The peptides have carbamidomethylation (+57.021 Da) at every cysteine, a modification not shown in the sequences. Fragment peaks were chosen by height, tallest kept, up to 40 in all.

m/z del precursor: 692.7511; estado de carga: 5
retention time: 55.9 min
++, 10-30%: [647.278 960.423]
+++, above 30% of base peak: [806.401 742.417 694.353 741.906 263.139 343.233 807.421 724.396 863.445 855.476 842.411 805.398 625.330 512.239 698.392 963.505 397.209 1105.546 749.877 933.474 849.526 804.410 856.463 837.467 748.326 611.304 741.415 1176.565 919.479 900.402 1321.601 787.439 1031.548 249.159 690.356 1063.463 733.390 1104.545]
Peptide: SLSSHLVTTDKDGNIDYMSGFQDVHIQKPVK, probability 0.90
Elemental formula: C151H239N41O50S
Theoretical neutral mass: 3458.7140 Da
Share of listed intensity explained: 30%
Cleavages seen: 9 of 30
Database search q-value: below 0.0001
Stretches of unproven order: S1-H5, T8-D16, G20-V24, H25-K28, P29-K31
Fragment ions:
741.906	y13 2+
343.233	y3
807.421	y14 2+
724.396	b7
842.411	b16 2+
625.330	b6
512.239	b5
698.392	y12 2+
849.526	y7
733.390	y13-NH3 2+
Likely co-fragmented peptide: FSLNLNTNHGHILVDYSK [z=3] - y3 397.209, y5 611.304, y7 837.467, y9 1031.548

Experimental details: Sample from Ovis aries. Recorded for this sample: strain: hair sheep. The proteins underwent trypsin digestion. Mass spectrometer used: Q Exactive Plus.